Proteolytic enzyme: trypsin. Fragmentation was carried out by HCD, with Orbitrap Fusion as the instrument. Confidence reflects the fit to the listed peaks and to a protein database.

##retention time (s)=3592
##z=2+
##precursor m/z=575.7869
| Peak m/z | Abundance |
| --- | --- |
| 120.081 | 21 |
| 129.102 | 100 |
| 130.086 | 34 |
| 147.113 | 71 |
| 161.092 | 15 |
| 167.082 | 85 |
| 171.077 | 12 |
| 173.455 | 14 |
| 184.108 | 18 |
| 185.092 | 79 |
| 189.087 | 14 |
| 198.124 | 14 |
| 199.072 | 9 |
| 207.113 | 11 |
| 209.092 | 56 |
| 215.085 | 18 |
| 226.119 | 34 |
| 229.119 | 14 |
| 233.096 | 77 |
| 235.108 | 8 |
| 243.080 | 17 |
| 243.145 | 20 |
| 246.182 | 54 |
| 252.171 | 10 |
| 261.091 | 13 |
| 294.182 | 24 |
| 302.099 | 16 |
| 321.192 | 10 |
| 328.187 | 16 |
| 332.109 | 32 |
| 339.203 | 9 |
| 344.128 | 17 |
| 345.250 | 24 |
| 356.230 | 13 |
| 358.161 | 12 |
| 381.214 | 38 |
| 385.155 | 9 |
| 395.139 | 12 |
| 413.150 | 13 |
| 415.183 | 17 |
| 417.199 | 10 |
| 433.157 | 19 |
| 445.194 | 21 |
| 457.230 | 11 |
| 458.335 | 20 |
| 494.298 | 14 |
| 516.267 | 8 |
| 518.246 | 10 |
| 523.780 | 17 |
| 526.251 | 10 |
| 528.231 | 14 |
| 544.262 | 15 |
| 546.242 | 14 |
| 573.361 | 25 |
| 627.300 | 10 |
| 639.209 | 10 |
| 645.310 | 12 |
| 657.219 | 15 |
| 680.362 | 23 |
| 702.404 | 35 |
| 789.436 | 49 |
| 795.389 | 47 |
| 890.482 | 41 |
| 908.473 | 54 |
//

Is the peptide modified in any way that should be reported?
No, there is none to report.

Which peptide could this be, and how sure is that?
1) EMTSEDLVVK (0.99)

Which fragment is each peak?
ion	m/z
y(1)-H2O	129.10
y(1)-NH3	130.09
y(1)	147.11
a(2)	233.10
b(2)-H2O	243.08
y(2)	246.18
b(2)	261.09
int. DLV	328.19
int. SED	332.11
b(3)-H2O	344.13
y(3)	345.25
int. EDL	358.16
int. TSED	433.16
int. SEDL	445.19
int. EDLV	457.23
y(4)	458.34
y(5)	573.36
y(6)	702.40
y(7)	789.44
y(8)	890.48

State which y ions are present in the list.
y1, y2, y3, y4, y5, y6, y7 and y8.

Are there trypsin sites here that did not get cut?
No site was missed.

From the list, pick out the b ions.
b2.